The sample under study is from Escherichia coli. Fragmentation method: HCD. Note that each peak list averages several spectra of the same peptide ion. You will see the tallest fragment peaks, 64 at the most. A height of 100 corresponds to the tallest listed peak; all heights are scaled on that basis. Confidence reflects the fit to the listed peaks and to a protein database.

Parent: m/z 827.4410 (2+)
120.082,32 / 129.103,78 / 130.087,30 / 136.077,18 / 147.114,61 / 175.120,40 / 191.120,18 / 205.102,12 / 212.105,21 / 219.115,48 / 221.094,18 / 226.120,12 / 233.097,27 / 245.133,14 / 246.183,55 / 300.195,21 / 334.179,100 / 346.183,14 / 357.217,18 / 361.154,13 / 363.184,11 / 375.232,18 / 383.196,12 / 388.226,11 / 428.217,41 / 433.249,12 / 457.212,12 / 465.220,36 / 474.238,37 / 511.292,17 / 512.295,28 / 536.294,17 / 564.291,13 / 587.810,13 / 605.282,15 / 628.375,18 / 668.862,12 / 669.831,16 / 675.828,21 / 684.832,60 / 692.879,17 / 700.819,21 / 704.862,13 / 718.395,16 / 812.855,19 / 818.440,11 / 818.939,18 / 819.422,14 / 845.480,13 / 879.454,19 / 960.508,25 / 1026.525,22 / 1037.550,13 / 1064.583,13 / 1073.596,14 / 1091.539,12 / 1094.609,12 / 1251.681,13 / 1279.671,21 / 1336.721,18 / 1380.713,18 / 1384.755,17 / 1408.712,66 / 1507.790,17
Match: FAVNQYRFPGVEVK - 0.99
Chemical formula: C78H116N20O20
Calculated mass: 1652.8675 Da
Matched intensity: 47%
Organism: Escherichia coli
Stretches of unproven order: F1-A2, N4-Q5, Y6-R7, P9-V11
Fragment ions:
y1	147.11
y2	246.18
y3	375.23
y6	628.38
y7++	388.23
y9	1094.61
y11	1336.72
y11++	668.86
y12++	718.40
b2	219.12
b7	879.45
b8	1026.53
b11	1279.67
b12	1408.71
b12++	704.86
b13	1507.79
y1-H2O	129.10
y1-NH3	130.09
y3-H2O	357.22
a2	191.12
a11	1251.68
a12	1380.71
prec-H2O++	818.44
prec-NH3++	818.94
internal PGVE	383.20
internal YRFP	564.29
imm. F	120.08
imm. Y	136.08